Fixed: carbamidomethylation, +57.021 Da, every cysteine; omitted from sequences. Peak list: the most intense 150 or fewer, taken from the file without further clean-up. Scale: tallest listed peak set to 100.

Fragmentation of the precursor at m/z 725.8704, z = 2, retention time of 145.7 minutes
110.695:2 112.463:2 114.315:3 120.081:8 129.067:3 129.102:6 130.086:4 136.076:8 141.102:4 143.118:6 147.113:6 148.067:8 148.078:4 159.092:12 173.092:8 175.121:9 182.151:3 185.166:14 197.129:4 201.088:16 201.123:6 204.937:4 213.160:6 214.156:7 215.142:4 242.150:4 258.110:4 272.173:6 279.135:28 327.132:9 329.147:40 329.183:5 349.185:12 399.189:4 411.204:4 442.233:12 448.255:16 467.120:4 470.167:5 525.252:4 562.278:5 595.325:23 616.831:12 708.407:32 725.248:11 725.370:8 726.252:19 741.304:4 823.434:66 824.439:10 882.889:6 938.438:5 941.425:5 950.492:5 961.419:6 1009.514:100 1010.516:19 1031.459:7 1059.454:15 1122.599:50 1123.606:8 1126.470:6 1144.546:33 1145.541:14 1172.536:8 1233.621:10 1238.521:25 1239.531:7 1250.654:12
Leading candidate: AEQLWDLFVSSR
Confidence: secure
Mods: none
Chemical formula: C66H99N17O20
Calculated mass: 1449.7252 Da
Error: +0.7 ppm
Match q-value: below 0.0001
Species: Caenorhabditis elegans
Neutral mass: 1449.726 Da
Stretches of unproven order: A1-E2
Assigned peaks: imm(F) at 120.081 | imm(W) at 159.092 | a2 at 173.092 | y1 at 175.121 | b2 at 201.088 | internal QL-CO at 214.156 | internal QL at 242.150 | internal EQ at 258.110 | b3 at 329.147 | y3 at 349.185 | b4 at 442.233 | y4 at 448.255 | y5 at 595.325 | y10-H2O^2 at 616.831 | y6 at 708.407 | y7 at 823.434 | y7+i at 824.439 | y8 at 1009.514 | y8+i at 1010.516 | y9 at 1122.599 | y9+i at 1123.606 | y10-NH3 at 1233.621 | y10 at 1250.654

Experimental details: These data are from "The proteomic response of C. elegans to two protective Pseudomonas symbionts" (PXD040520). Organism: Caenorhabditis elegans. The sample: material: whole body; genotype: wild type; treatment: Escherichia coli OP50 (control); time: 12 h post L4 (young adult); medium: peptone-free medium plates. Peptides were produced with trypsin as the protease. For these measurements the instrument was Orbitrap Fusion Lumos and fragmentation was done by HCD.